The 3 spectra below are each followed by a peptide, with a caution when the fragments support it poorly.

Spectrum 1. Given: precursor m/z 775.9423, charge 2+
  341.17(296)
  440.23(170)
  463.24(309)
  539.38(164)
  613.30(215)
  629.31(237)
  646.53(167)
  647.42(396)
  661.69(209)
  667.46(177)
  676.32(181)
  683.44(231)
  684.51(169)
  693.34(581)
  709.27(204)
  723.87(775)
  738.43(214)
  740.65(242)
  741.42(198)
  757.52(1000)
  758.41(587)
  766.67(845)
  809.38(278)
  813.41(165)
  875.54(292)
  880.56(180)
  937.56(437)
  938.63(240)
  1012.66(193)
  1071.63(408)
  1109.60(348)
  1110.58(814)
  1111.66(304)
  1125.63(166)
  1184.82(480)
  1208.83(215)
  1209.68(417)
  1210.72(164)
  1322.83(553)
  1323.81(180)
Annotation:
b6	539.38
y12-H2O(2+)	646.53
b7	667.46
y6	676.32
b14(2+)	693.34
b8	738.43
y14(2+)	740.65
precursor-H2O(2+)	766.67
y7	813.41
b9	875.54
y9	1012.66
b11	1071.63
y10	1125.63
b12	1184.82
Possible sequences:
1. AAVLALQAHPVLNSF 0.99
Modifications: none; Molecular formula: C72H115N19O19; Precursor error: +5.4 ppm; Organism: Bacillus subtilis; Measured neutral mass: 1549.870 Da

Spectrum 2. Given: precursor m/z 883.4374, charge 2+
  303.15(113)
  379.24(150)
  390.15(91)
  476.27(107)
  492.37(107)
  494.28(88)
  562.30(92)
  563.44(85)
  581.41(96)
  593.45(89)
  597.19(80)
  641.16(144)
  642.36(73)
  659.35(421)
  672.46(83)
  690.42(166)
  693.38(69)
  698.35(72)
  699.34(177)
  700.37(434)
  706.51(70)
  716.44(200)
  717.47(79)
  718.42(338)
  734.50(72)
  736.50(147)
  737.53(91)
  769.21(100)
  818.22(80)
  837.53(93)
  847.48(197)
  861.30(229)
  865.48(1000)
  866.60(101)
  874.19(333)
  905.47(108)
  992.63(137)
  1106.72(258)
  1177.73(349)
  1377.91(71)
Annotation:
y3	379.24
b4	476.27
y4	492.37
y5	593.45
y6	706.51
y15(2+)	818.22
precursor-H2O(2+)	874.19
y8	905.47
y9	992.63
y10	1106.72
y11	1177.73
y13	1377.91
Possible sequences:
1. MQESLANSAQLTITMK 0.90
Modifications: none; Molecular formula: C73H128N20O26S2; Precursor error: -8.4 ppm; Organism: Bacillus subtilis; Measured neutral mass: 1764.860 Da

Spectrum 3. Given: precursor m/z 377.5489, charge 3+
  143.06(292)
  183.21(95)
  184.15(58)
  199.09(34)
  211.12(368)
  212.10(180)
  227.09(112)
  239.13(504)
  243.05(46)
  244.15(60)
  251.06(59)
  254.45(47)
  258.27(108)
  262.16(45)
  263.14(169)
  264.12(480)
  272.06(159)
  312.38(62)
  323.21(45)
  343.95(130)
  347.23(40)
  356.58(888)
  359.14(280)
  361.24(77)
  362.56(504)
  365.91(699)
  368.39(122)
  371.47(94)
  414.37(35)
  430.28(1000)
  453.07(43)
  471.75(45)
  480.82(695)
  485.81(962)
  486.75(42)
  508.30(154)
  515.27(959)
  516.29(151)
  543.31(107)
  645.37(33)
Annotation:
a1	143.06
y2	262.16
b2	272.06
b5(2+)	312.38
y5(2+)	323.21
y3	361.24
precursor-H2O(3+)	371.47
y7(2+)	430.28
y8-H2O(2+)	471.75
y8(2+)	480.82
y4	508.30
y5	645.37
Possible sequences:
1. [Carbamidomethyl]-LTITHFVSR 0.75
Measured neutral mass: 1129.625 Da

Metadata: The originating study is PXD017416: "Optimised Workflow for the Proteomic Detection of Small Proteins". Sample origin: Bacillus subtilis subsp. subtilis str. 168. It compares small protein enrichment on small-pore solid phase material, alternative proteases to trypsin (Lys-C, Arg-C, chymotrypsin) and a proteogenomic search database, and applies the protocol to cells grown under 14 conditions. Experimental condition: strain: 168 trp+; material: cells; extract: trypsin digest; method: LTQ Orbitrap Elite, CID. Enzyme: trypsin. Which fragmentation method? CID. Expect fragment mass errors of up to 0.5 m/z.